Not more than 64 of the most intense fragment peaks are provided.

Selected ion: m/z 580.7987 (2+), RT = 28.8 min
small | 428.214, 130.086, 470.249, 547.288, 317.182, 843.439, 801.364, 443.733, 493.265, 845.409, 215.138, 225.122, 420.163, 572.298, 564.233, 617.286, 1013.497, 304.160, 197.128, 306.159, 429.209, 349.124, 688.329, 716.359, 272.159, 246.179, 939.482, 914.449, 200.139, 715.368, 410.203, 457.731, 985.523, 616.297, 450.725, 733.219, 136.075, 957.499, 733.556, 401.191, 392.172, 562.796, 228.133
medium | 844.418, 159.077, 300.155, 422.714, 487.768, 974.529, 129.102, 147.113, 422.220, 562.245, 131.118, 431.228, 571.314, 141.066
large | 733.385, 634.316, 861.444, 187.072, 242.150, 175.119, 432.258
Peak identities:
| m/z | ion |
|---|---|
| 733.39 | y(6) |
| 634.32 | y(5) |
| 861.44 | y(7) |
| 187.07 | b(2) |
| 242.15 | int. LQ |
| 175.12 | y(1) |
| 432.26 | y(3) |
| 844.42 | y(7)-NH3 |
| 159.08 | a(2) |
| 300.16 | b(3) |
| 422.71 | y(7)-NH3++ |
| 487.77 | y(8)++ |
| 974.53 | y(8) |
| 422.22 | y(7)-H2O++ |
| 431.23 | y(7)++ |
| 428.21 | b(4) |
| 547.29 | y(4) |
| 843.44 | y(7)-H2O |
| 617.29 | y(5)-NH3 |
| 304.16 | y(2) |
| 716.36 | y(6)-NH3 |
| 272.16 | a(3) |
| 200.14 | int. QV-CO |
| 715.37 | y(6)-H2O |
| 410.20 | b(4)-H2O |
| 957.50 | y(8)-NH3 |
| 228.13 | int. QV |
Best match: GELQVSDKER (99%)
Modifications: none | Chemical formula: C47H81N15O19 | Calculated mass: 1159.5833 Da | Mass error: -0.4 ppm | Intensity explained: 72% | Bonds covered: 8 of 9 | Protein match: Ribosome maturation protein SBDS (101735480, A0A8R1WMR5) | Protein positions: 92-101 | Species: Bombyx mori | Order not shown by the fragments: G1-E2

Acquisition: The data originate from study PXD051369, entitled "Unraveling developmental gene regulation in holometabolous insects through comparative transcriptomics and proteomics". The sample material stems from Bombyx mori. Developmental time course of the silkworm Bombyx mori covering egg, larval, pupal and adult stages, profiled by paired proteomics and 3' RNA-seq from the same whole-animal samples. Five pooled replicates per timepoint were measured by label-free single-shot proteomics to characterise stage-specific protein dynamics and compare them with transcripts and with Drosophila melanogaster. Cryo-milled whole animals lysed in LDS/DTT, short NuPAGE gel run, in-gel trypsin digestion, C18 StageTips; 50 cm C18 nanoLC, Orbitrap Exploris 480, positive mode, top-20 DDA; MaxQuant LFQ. Conditions of this sample: material: whole animal; time: egg, freshly laid (white); stage: egg. For digestion, trypsin was used. Acquired on Orbitrap Exploris 480 with HCD.